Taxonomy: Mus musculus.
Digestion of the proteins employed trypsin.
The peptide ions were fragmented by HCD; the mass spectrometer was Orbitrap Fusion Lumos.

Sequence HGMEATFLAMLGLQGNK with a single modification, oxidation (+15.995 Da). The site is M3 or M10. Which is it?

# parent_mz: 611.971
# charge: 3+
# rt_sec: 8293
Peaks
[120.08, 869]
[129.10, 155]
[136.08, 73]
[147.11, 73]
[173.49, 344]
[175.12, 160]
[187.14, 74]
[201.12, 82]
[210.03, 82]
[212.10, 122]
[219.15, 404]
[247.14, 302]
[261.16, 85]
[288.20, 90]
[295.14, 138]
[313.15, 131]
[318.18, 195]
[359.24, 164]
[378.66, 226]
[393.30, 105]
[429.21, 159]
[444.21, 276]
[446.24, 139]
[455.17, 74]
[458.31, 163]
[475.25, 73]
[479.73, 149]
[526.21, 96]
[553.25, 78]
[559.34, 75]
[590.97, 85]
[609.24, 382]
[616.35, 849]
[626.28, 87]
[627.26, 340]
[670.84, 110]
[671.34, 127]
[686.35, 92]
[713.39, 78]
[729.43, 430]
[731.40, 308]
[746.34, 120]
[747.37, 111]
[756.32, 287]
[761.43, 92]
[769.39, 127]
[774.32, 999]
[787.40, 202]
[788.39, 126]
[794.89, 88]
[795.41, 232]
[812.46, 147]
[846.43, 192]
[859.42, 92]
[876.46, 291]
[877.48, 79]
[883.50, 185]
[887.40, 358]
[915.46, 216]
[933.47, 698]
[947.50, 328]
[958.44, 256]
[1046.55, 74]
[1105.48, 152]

The ions b6 at 627.26, b7 at 774.32 and b8 at 887.40 fit M10 and not M3. M10 is the site: HGMEATFLAM(ox)LGLQGNK.

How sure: almost certain, 99%
Annotation:
* 147.11 = y1
* 261.16 = y2
* 318.18 = y3
* 446.24 = y4
* 616.35 = y6
* 729.43 = y7
* 876.46 = y8
* 947.50 = y9
* 455.17 = b4
* 526.21 = b5
* 627.26 = b6
* 774.32 = b7
* 887.40 = b8
* 444.21 = b8^2
* 958.44 = b9
* 479.73 = b9^2
* 1105.48 = b10
* 553.25 = b10^2
* 129.10 = y1-H2O
* 429.21 = y4-NH3
* 812.46 = y8-CH4SO
* 883.50 = y9-CH4SO
* 609.24 = b6-H2O
* 756.32 = b7-H2O
* 378.66 = b7-H2O^2
* 120.08 = imm. F
Another precursor seems to contribute: VFLDPNTLSDDGTVALR, 3+, precursor 611.65. Ions: y1 175.12, b2 247.14, y2 288.20, y3 359.24, y4 458.31, b4 475.25, b6 686.35, y7 731.40, b7 787.40, y8 846.43, y9 933.47, y10 1046.55